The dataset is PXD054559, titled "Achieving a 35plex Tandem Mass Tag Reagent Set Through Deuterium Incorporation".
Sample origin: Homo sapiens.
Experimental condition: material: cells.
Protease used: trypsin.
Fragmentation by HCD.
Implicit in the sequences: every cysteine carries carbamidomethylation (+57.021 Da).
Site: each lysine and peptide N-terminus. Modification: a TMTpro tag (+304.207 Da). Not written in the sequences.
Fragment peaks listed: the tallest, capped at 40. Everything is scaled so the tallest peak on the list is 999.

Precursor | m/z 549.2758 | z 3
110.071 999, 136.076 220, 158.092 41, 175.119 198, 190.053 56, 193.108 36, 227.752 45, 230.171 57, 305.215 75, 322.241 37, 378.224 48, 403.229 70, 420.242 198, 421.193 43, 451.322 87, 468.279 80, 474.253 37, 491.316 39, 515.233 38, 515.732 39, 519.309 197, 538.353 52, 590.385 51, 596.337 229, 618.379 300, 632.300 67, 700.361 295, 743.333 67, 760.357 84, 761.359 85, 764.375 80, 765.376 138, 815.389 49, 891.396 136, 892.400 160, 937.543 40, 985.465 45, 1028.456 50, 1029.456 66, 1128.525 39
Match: DVVHMQNDVER [highly likely, 90%]
Chemical formula: C62[13C]7H113N19[15N]2O23S; Precursor mass error: -9.6 ppm; Explained intensity: 56%; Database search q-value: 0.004; Protein: Lysine-specific demethylase PHF2 (PHF2, O75151); Position in protein: 578-588; Precursor neutral mass: 1644.806 Da; Stretches of unproven order: N7-D8, V9-E10
Annotation: y1 at 175.119, y3 at 403.229, y5 at 632.300, y6 at 760.357, y7 at 891.396, y8 at 1028.456, b1 at 420.242, b2 at 519.309, b3 at 618.379, b4++ at 378.224, y1-NH3 at 158.092, y6-NH3 at 743.333, a2 at 491.316, a3 at 590.385, imm(H) at 110.071, cleaved tag at 305.215